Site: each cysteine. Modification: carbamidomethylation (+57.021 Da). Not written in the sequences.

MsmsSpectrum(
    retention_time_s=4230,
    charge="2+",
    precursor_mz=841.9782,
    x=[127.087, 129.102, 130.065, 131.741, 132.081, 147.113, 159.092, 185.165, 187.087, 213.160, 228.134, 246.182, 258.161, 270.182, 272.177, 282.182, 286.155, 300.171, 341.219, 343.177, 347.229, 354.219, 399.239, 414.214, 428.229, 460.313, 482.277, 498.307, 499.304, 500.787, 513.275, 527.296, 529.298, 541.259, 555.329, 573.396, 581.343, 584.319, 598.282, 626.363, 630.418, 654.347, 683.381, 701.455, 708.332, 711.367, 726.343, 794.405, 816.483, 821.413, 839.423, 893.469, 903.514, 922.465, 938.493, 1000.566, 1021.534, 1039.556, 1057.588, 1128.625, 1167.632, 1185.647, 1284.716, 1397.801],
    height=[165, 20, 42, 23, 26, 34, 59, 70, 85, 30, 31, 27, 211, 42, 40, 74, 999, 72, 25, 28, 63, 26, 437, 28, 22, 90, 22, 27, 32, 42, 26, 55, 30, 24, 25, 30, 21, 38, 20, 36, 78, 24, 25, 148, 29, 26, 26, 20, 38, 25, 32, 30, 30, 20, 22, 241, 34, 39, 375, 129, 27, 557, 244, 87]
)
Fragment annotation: y1-H2O (129.102); y1 (147.113); W immonium (159.092); internal LV-CO (185.165); internal LV (213.160); internal VGA (228.134); y2 (246.182); a2 (258.161); internal LVG (270.182); internal WL-CO (272.177); b2 (286.155); internal WL (300.171); internal LVGA (341.219); y3 (347.229); b3 (399.239); y4 (460.313); b4 (498.307); y10^2+ (500.787); y11^2+ (529.298); internal PSDAGL (541.259); b5 (555.329); y5 (573.396); y13-H2O^2+ (584.319); b6 (626.363); y6 (630.418); b7 (683.381); y7 (701.455); y8 (816.483); y9 (903.514); y10 (1000.566); y11 (1057.588); y12 (1128.625); y13-H2O (1167.632); y13 (1185.647); y14 (1284.716); y15 (1397.801)
Leading candidate: VWLVGAGPSDAGLLTVK, 99%
Formula: C78H127N19O22 | Calculated mass: 1681.9403 Da

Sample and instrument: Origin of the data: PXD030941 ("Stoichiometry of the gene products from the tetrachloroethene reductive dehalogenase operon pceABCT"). The sample was taken from Dehalobacter restrictus. The peptides come from proteins digested with trypsin. The peptide ions were fragmented by HCD; the mass spectrometer was Orbitrap Exploris 480.